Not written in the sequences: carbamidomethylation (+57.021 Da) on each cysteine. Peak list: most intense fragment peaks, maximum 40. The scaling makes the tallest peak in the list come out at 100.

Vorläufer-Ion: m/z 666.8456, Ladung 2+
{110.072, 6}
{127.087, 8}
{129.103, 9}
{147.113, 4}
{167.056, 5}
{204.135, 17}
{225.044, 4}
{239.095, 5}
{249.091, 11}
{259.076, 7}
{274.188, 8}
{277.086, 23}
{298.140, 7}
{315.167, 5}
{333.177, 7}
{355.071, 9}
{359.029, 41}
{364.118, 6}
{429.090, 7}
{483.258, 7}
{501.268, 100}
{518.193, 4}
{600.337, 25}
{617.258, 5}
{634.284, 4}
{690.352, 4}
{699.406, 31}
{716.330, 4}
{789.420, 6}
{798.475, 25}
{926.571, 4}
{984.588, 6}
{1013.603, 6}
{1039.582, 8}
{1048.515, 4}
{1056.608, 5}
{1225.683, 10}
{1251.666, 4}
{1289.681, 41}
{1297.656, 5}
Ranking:
* M[Oxidation]ESK[Carbamyl]VVVPAEGK, 0.90
Modifications: oxidation on M1 and carbamylation on K4 | Mass error: +0.9 ppm | Matched intensity: 63% | Precursor neutral mass: 1331.677 Da
Matched peaks:
{110.072, 6} (unknown)
{127.087, 8} (unknown)
{129.103, 9} (y1-H2O)
{147.113, 4} (y1)
{167.056, 5} (unknown)
{204.135, 17} (y2)
{225.044, 4} (unknown)
{239.095, 5} (unknown)
{249.091, 11} (a2)
{259.076, 7} (b2-H2O)
{274.188, 8} (unknown)
{277.086, 23} (b2)
{298.140, 7} (int. PAE)
{315.167, 5} (y3-H2O)
{333.177, 7} (y3)
{355.071, 9} (unknown)
{359.029, 41} (unknown)
{364.118, 6} (b3)
{429.090, 7} (unknown)
{483.258, 7} (y5-H2O)
{501.268, 100} (y5)
{518.193, 4} (b4-NH3)
{600.337, 25} (y6)
{617.258, 5} (b5-NH3)
{634.284, 4} (b5)
{690.352, 4} (unknown)
{699.406, 31} (y7)
{716.330, 4} (b6-NH3)
{789.420, 6} (unknown)
{798.475, 25} (y8)
{926.571, 4} (unknown)
{984.588, 6} (unknown)
{1013.603, 6} (unknown)
{1039.582, 8} (y10-NH3)
{1048.515, 4} (unknown)
{1056.608, 5} (y10)
{1225.683, 10} (unknown)
{1251.666, 4} (unknown)
{1289.681, 41} (unknown)
{1297.656, 5} (unknown)

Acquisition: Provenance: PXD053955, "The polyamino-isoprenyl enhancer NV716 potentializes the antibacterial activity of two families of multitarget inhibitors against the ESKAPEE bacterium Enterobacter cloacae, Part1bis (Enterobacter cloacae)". Sampled organism(s): Enterobacter cloacae. Sample details: strain: ATCC 23355; material: cell lysate; extract: streptavidin enrichment of click-labelled proteins. For digestion, trypsin was used. Data acquired on Q Exactive Plus. Fragment peaks have been charge-reduced to 1+ wherever their charge could be determined.